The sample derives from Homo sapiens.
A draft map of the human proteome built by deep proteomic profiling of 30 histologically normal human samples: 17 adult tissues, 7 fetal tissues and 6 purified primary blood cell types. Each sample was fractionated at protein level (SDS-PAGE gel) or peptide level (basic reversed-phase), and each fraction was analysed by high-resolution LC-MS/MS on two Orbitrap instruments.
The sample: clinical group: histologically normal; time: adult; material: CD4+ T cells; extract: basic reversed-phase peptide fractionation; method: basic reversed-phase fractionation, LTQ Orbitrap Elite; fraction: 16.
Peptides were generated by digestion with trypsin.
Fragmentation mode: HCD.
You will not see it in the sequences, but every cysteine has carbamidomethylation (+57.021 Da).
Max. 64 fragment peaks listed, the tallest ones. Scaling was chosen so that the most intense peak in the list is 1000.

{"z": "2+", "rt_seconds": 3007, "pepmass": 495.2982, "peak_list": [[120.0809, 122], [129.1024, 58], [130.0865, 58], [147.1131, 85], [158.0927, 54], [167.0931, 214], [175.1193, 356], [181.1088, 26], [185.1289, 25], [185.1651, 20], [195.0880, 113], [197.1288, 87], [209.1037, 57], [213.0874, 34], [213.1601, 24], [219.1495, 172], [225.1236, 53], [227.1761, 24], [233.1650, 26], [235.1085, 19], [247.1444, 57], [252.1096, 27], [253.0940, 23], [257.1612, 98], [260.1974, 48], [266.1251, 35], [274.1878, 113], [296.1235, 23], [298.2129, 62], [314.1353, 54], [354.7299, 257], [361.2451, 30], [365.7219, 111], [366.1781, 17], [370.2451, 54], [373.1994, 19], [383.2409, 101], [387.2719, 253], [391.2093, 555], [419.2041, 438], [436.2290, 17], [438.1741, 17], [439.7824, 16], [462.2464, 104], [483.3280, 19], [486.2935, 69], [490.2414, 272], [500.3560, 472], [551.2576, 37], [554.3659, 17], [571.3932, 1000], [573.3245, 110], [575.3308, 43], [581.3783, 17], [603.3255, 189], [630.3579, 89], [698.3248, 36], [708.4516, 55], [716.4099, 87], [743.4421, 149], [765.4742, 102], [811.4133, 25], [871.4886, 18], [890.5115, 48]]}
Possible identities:
- [Gln->pyro-Glu]-QLGHALLVR	secure
Chemical formula: C45H76N14O11
Precursor mass error: +0.0 ppm
Matched intensity: 78%
Source protein: Integrin beta-7 (ITGB7, P26010)
Position in protein: 173-181
Precursor neutral mass: 988.582 Da
Residues whose order the peaks leave open: none
Fragment annotation: 158.09: y1-NH3+, 167.09: int. GH-CO, 175.12: y1+, 181.11: int. HA-CO, 185.13: int. AL, 185.17: int. LV-CO, 195.09: int. GH, 197.13: a2+, 209.10: int. HA, 213.16: int. LV, 225.12: b2+, 227.18: int. LL, 257.16: y2-NH3+, 266.13: int. GHA, 274.19: y2+, 298.21: int. ALL, 354.73: y6++, 370.25: y3-NH3+, 383.24: y7++, 387.27: y3+, 391.21: a4+, 419.20: b4+, 439.78: y8++, 462.25: a5+, 483.33: y4-NH3+, 486.29: parent-H2O++, 490.24: b5+, 500.36: y4+, 554.37: y5-NH3+, 571.39: y5+, 575.33: a6+, 603.33: b6+, 708.45: y6+, 716.41: b7+, 765.47: y7+